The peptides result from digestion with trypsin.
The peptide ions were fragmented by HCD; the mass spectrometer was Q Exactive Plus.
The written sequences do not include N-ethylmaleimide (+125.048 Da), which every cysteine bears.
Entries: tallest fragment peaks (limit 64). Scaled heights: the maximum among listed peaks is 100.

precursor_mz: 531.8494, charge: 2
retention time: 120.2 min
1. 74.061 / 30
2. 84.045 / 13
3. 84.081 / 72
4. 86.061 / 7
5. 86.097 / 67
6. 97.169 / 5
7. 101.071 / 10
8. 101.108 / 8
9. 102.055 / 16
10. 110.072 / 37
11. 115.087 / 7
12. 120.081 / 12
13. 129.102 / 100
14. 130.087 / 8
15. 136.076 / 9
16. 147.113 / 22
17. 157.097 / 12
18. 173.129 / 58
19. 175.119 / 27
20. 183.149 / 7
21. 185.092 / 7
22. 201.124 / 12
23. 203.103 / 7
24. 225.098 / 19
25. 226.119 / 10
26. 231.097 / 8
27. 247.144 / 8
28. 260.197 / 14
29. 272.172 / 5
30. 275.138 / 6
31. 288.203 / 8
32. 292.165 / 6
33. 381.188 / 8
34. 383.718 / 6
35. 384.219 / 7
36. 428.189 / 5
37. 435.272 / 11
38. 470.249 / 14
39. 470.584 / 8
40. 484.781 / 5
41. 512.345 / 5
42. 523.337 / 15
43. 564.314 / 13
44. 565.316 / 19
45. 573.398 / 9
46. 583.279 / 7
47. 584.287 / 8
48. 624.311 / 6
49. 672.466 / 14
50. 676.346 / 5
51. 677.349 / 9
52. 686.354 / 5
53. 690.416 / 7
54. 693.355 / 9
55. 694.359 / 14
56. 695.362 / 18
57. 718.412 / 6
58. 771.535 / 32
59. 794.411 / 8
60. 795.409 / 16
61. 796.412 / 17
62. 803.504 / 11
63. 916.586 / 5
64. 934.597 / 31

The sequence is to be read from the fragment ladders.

Precursor m/z 531.8494 at 2+ works out to 1061.684 Da neutral mass.

y ladder as read from the C-terminus, with water plus a proton (19.018) as the base:
y1 147.113: +128.095 = K
y2 260.197: +113.084 = L/I
y? 573.398: +313.201 = an unresolved gap
y? 672.466: +99.068 = V
y? 771.535: +99.069 = V
y? 934.597: +163.062 = Y
From the final y ion to the whole peptide (MH+): 128.09 = K

b ions read from the N-terminal end; the starting point is a proton (1.007):
b2 292.165: +291.158 = a gap consistent with K + Y
b? 690.416: +398.251 = an unresolved gap
b? 803.504: +113.088 = L/I
b? 916.586: +113.082 = L/I
Whole peptide (MH+, less water) minus the last b ion: 128.09 = K

Joining the ladders at b 690.416 and y 573.398: 200.12 = a gap consistent with L/I + S, or T + V

These steps get as far as KYVV<200.12>LLK, leaving the gaps open. Read L as L or I.

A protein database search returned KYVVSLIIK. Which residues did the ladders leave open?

SL accounts for the 200.12 gap (calc. 200.116).
Whole peptide: calculated 1061.685 Da, measured 1061.684.

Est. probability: 99%
Ions assigned: y1+ at 147.11, y2+ at 260.20, y5+ at 573.40, y6+ at 672.47, y7+ at 771.54, y8+ at 934.60, b2+ at 292.17, b6+ at 690.42, b7+ at 803.50, b8+ at 916.59, y1-H2O+ at 129.10, y1-NH3+ at 130.09, b2-NH3+ at 275.14, a1+ at 101.11, parent-NH3++ at 523.34, imm. K-NH3 at 84.08, imm. L/I at 86.10, imm. Y at 136.08